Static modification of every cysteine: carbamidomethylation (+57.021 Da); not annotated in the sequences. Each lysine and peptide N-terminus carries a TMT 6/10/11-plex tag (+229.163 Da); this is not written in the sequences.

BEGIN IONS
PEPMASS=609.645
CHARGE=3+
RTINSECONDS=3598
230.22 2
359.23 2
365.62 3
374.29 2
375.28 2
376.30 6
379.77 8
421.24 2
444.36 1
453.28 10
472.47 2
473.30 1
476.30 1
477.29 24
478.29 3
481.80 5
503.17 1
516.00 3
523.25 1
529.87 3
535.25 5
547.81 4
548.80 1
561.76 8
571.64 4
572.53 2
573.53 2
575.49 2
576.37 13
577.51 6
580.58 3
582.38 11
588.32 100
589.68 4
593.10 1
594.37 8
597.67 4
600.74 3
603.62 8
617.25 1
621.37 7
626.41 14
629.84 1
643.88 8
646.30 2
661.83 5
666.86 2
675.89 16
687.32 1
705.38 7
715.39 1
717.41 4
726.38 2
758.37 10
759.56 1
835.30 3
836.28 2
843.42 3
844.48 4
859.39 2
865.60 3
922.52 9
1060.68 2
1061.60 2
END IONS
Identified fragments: [(376.30, "y1 +K"), (477.29, "y2 +T"), (576.37, "y3 +V"), (705.38, "y4 +E"), (922.52, "y6 +GC"), (535.25, "y7++ +M[Oxidation]"), (621.37, "b3 +YID"), (758.37, "b4 +H"), (379.77, "b4++"), (453.28, "b5++ +M[Oxidation]"), (481.80, "b6++ +G"), (561.76, "b7++ +C"), (626.41, "b8++ +E"), (675.89, "b9++ +V"), (726.38, "b10++ +T"), (577.51, "y3 iso1"), (759.56, "b4 iso1")]
Candidates:
* YIDHM[Oxidation]GCEVTK (prob. 99%)
Elemental formula: C73[13C]8H129N17[15N]2O24S2
Theoretical neutral mass: 1825.9108 Da
From protein: Coronin (PAPYR_8225, A0ABQ8UB24)
Taxon: Paratrimastix pyriformis
Measured neutral mass: 1825.913 Da
Order not fixed by the main ion series: Y1-D3

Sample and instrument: Sample: Paratrimastix pyriformis. Sample conditions: material: cells; tmt channels: differential centrifugation subcellular fractions (LOPIT). The protease used was trypsin. The spectra come from Orbitrap Fusion, and fragmentation was by CID. Expect fragment mass errors of up to 0.5 m/z.